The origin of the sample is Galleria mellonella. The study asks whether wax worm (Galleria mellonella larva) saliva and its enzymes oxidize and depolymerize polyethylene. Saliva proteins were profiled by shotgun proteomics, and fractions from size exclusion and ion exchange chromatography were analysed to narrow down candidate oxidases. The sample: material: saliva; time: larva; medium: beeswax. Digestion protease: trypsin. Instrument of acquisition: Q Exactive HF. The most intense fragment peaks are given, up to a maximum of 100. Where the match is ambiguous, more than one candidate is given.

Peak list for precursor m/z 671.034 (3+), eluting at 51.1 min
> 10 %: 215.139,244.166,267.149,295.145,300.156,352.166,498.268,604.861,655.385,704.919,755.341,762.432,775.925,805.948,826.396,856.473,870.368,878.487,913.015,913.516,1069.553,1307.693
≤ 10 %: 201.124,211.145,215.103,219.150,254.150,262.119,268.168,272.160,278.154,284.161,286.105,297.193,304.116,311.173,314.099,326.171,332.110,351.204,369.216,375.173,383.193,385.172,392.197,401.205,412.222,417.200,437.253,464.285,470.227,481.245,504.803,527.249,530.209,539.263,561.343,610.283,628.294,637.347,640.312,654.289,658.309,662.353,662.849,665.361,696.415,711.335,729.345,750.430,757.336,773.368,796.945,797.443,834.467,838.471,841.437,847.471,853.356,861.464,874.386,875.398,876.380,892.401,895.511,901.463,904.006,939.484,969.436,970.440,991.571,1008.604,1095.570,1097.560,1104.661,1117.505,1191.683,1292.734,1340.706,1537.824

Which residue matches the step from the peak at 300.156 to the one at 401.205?
The match is threonine (T): gap 101.049, residue mass 101.048.

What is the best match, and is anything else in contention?
GELTSDVTSLIQIRPPER [99%]

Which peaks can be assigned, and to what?
201.12	VT internal
215.10	DV internal
215.14	LT internal
272.16	a3
286.11	TSD-H2O internal
300.16	b3
304.12	TSD internal
383.19	b4-H2O
401.21	b4
417.20	LTSD internal
470.23	b5-H2O
481.25	y4-NH3
498.27	y4
504.80	y8^2+
561.34	y9^2+
604.86	y10^2+
637.35	y5-NH3
655.39	y11^2+
665.36	p-NH3^3+
704.92	y12^2+
750.43	y6-NH3
762.43	y13^2+
796.95	b15-H2O^2+
797.44	b15-H2O^2+ M+1
805.95	b15^2+
847.47	y15-H2O^2+
856.47	y15^2+
878.49	y7-NH3
895.51	y7
904.01	y16-H2O^2+
913.02	y16^2+
913.52	y16^2+ M+1
991.57	y8-NH3
1008.60	y8
1104.66	y9-NH3
1191.68	y10-NH3
1292.73	y11-NH3
1340.71	b13-NH3